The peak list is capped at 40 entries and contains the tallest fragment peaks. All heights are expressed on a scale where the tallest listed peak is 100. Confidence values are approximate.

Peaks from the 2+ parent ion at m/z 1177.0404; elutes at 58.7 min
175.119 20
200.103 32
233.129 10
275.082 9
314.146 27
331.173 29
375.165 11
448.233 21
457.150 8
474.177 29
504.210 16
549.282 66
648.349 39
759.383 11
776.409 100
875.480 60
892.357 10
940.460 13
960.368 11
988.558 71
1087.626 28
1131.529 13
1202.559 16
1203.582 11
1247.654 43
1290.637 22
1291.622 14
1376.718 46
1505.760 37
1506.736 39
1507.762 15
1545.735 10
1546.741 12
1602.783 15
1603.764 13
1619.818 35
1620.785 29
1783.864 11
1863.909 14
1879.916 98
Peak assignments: 175.119 [y1]; 200.103 [b2]; 275.082 [internal NC[Carbamidomethyl]]; 314.146 [b3]; 375.165 [internal PYN]; 448.233 [y3]; 457.150 [b4-17]; 474.177 [b4]; 504.210 [internal PYNE]; 549.282 [y4]; 648.349 [y5]; 759.383 [y6-17]; 776.409 [y6]; 875.480 [y7]; 940.460 [y15^2]; 960.368 [b8-17]; 988.558 [y8]; 1087.626 [y9]; 1247.654 [y10]; 1376.718 [y11]; 1505.760 [y12]; 1602.783 [y13-17]; 1619.818 [y13]; 1879.916 [y15]
Top candidate: AQNC[Carbamidomethyl]PYNEEC[Carbamidomethyl]VLVQVTC[Carbamidomethyl]IR
Assignment confidence: confident
Lower-ranked matches: n/a
Mods: carbamidomethylation on C4, carbamidomethylation on C10 and carbamidomethylation on C17
Molecular formula: C97H157N29O33S3
Calculated monoisotopic mass: 2352.0661 Da
Intensity explained: 76%
Cleavages seen: 15 of 18
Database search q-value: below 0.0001
Order not fixed by the main ion series: A1-Q2, P5-Y6, C17-I18

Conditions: Apparently 1 µg total protein injected on a Q Exactive with a 12 cm column at room temperature; acetic acid may have been used in extraction. Protease: trypsin. Note that fragmentation was by HCD.